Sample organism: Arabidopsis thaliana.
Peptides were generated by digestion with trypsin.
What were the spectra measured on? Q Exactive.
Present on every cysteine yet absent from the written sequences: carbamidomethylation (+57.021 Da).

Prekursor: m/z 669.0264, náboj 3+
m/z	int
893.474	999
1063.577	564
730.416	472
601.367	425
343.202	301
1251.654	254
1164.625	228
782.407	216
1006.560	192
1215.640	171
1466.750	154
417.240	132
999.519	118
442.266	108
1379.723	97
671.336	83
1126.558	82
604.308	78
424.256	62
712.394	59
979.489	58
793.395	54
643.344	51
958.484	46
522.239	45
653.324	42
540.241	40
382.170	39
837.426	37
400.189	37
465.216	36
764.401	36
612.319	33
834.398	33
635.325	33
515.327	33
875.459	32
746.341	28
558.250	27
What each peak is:
* 417.240 = y3
* 601.367 = y5
* 730.416 = y6
* 893.474 = y7
* 1006.560 = y8
* 1063.577 = y9
* 1164.625 = y10
* 1251.654 = y11
* 1379.723 = y13
* 1466.750 = y14
* 782.407 = y15++
* 343.202 = b4
* 442.266 = b5
* 999.519 = b12
* 712.394 = y6-H2O
* 875.459 = y7-H2O
* 424.256 = b5-H2O
Suggested sequence: VTAAVPSGASTGIYEALELR
Reliability: secure
Runners-up: none found
PTMs: none | Theoretical neutral mass: 2004.0528 Da | Mass error: +2.3 ppm | Bonds covered: 12 of 19 | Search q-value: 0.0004